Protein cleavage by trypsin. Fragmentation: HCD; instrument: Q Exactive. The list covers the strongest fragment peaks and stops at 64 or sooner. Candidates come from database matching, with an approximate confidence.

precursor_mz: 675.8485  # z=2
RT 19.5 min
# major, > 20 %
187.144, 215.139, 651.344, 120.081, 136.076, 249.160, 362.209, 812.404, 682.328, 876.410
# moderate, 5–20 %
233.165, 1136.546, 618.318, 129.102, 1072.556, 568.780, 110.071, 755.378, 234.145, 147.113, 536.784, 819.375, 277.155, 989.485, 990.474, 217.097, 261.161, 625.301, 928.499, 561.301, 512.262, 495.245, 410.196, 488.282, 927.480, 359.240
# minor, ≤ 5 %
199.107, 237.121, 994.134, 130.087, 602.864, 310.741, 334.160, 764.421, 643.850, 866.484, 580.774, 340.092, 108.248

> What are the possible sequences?
TIFIGHGPM[Oxidation]FSK
ID confidence: 99%
Other contenders: none

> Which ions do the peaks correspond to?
[(110.071, "imm. H"), (120.081, "imm. F"), (129.102, "y1-H2O+"), (130.087, "y1-NH3+"), (147.113, "y1+"), (187.144, "a2+"), (215.139, "b2+"), (233.165, "internal IF-CO"), (234.145, "y2+"), (261.161, "internal IF"), (362.209, "b3+"), (410.196, "y7++"), (495.245, "y9++"), (536.784, "y10-CH4SO++"), (561.301, "y5-CH4SO+"), (568.780, "y10++"), (625.301, "y5+"), (643.850, "precursor-CH4SO++"), (682.328, "y6+"), (812.404, "y8-CH4SO+"), (819.375, "y7+"), (876.410, "y8+"), (989.485, "y9+"), (1072.556, "y10-CH4SO+"), (1136.546, "y10+")]

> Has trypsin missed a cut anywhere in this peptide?
Missed cleavages: none.

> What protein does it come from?
Alkaline-phosphatase-like family protein (At4g29680, Q9SU83, Arabidopsis thaliana), residues 443 to 454 (not unique: other genes encoding it, 2).

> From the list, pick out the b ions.
b2 and b3.